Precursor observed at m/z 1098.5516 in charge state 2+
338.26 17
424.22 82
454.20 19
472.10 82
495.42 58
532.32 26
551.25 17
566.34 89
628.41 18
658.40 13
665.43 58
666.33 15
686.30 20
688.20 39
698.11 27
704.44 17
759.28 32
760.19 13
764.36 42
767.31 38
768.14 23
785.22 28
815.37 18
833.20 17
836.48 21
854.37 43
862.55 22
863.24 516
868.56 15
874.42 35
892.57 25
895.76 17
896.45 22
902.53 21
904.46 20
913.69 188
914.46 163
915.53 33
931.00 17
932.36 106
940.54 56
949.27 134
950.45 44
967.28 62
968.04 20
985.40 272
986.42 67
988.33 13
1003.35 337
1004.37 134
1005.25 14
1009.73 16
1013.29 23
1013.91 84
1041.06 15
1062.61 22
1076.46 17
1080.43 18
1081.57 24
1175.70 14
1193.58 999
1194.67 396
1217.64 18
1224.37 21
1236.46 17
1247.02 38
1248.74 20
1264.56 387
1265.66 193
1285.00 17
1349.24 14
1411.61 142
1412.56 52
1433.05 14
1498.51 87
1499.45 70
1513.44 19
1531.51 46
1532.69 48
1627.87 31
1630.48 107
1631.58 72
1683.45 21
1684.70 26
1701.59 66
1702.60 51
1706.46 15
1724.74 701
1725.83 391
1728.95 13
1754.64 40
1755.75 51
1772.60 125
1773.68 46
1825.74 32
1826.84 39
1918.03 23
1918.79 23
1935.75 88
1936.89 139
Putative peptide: AVEATPESFAPFGQVVAAYGGK (99%)
Formula: C101H150N24O31
Precursor error: -0.6 ppm
Share of listed intensity explained: 82%
Bond coverage: 16 of 21
Taxon: Oryza sativa
Fragment matches: 424.22 y4, 566.34 y6, 665.43 y7, 764.36 y8, 892.57 y9, 949.27 y10, 1193.58 y12, 1264.56 y13, 1411.61 y14, 1498.51 y15, 1627.87 y16, 1724.74 y17, 863.24 y17 2+, 1825.74 y18, 913.69 y18 2+, 1013.91 y20 2+, 472.10 b5, 698.11 b7, 785.22 b8, 932.36 b9, 1003.35 b10, 1531.51 b15, 1630.48 b16, 1701.59 b17, 1772.60 b18, 1935.75 b19, 874.42 y9-H2O, 767.31 b8-H2O, 985.40 b10-H2O, 1684.70 b17-NH3, 1754.64 b18-H2O, 1755.75 b18-NH3, 666.33 y7 isotope, 768.14 b8-H2O isotope, 950.45 y10 isotope, 986.42 b10-H2O isotope, 1004.37 b10 isotope, 1194.67 y12 isotope, 1265.66 y13 isotope, 1412.56 y14 isotope, 1499.45 y15 isotope, 1532.69 b15 isotope, 1631.58 b16 isotope, 1702.60 b17 isotope, 1725.83 y17 isotope, 1773.68 b18 isotope, 1826.84 y18 isotope

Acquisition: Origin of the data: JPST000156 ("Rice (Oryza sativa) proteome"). The sample analysed here came from Oryza sativa. Conditions of this sample: material: undifferentiated cultured cells; extract: tryptic digest. The proteins were cleaved with trypsin. The instrument was LTQ Orbitrap. Expect fragment mass errors of up to 0.5 m/z.